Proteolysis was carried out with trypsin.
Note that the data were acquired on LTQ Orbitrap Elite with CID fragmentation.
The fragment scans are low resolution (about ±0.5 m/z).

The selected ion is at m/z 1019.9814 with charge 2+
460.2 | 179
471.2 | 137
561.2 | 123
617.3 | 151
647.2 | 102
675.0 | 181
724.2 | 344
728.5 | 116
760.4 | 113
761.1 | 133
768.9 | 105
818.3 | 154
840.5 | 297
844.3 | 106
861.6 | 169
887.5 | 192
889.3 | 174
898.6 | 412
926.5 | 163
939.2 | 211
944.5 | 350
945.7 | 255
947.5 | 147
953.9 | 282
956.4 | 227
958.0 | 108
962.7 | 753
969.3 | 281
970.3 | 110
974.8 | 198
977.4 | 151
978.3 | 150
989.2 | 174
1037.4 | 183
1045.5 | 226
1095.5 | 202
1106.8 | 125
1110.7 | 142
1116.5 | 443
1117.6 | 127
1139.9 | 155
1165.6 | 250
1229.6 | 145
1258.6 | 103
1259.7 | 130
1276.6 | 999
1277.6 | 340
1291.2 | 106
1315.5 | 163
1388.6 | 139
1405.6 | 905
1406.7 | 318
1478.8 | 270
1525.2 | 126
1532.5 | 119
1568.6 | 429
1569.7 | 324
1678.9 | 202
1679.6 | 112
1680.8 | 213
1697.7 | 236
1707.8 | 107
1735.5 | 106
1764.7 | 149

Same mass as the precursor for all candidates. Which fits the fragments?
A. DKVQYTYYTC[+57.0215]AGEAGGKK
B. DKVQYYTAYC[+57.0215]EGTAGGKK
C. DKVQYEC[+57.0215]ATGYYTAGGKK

C = DKVQYEC[+57.0215]ATGYYTAGGKK.

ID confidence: 99%
Ions assigned: y5 460.2; b4 471.2; y6 561.2; b5-NH3 617.3; y7 724.2; y8 887.5; y16²⁺ 898.6; y9 944.5; y17²⁺ 962.7; b8-NH3 977.4; y10 1045.5; b9 1095.5; y11 1116.5; y11 isotope 1117.6; y12-H2O 1258.6; y12 1276.6; y12 isotope 1277.6; b11 1315.5; y13 1405.6; y13 isotope 1406.7; y14 1568.6; y14 isotope 1569.7; b15 1707.8; b16 1764.7